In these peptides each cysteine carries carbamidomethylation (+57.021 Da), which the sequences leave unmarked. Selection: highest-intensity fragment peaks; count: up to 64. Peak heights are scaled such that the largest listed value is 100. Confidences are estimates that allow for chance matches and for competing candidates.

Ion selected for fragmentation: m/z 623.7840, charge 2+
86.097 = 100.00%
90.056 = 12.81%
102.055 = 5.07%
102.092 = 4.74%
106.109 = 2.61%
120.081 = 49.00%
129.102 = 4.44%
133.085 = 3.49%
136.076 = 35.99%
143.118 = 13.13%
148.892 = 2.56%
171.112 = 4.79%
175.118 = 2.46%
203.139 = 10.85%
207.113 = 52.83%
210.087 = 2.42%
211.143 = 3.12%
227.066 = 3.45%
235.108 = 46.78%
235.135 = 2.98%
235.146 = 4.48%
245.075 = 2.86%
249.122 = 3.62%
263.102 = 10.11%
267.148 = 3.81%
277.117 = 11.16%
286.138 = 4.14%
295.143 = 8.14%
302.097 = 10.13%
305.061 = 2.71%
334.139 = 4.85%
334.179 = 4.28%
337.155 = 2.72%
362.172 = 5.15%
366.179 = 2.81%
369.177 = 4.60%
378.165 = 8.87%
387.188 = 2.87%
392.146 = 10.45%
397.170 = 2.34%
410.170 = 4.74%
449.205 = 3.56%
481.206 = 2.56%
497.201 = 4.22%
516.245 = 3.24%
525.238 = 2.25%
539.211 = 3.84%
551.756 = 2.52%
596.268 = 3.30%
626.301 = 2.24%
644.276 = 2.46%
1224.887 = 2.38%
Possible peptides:
#1 AYVDFFEDGLA: 0.99
Modified residues: none | Precursor mass error: -1.5 ppm | Cleavages seen: 6 of 10 | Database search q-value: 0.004 | Precursor neutral mass: 1245.553 Da | Order not fixed by the main ion series: A1-Y2, F6-G9
Peak annotations:
m/z 86.097: L/I immonium
m/z 90.056: y1
m/z 102.055: E immonium
m/z 120.081: F immonium
m/z 136.076: Y immonium
m/z 143.118: int. GL-CO
m/z 171.112: int. GL
m/z 203.139: y2
m/z 207.113: a2
m/z 235.108: b2
m/z 249.122: int. FE-CO
m/z 263.102: int. DF
m/z 267.148: int. FF-CO
m/z 277.117: int. FE
m/z 286.138: int. DGL
m/z 295.143: int. FF
m/z 302.097: int. EDG
m/z 334.179: b3
m/z 362.172: int. VDF
m/z 378.165: int. YVD
m/z 392.146: int. FED
m/z 410.170: int. DFF
m/z 449.205: b4
m/z 525.238: int. YVDF
m/z 539.211: int. DFFE
m/z 596.268: b5

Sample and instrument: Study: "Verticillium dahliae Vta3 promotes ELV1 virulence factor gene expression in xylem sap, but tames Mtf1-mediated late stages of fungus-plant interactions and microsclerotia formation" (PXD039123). The origin of the sample is Verticillium dahliae JR2. The study examines how the transcription factor Vta3 of the tomato wilt fungus Verticillium dahliae controls virulence genes and the regulator Mtf1. For proteomics, GFP-Trap pull-downs from the wild type, a free-GFP strain and a Vta3-GFP strain tested whether Mtf1 co-purifies with Vta3. Mycelium grown 5 days in potato dextrose medium; protein extraction, GFP-Trap agarose pull-down, chloroform-methanol extraction, trypsin digest with RapiGest, StageTip cleanup; nanoLC-MS/MS on Q Exactive HF (HCD), MaxQuant/Perseus label-free analysis. The protein sample was treated with trypsin for digestion. The instrument was Q Exactive HF. Where isotope peaks gave a fragment's charge, it was converted to its singly charged m/z.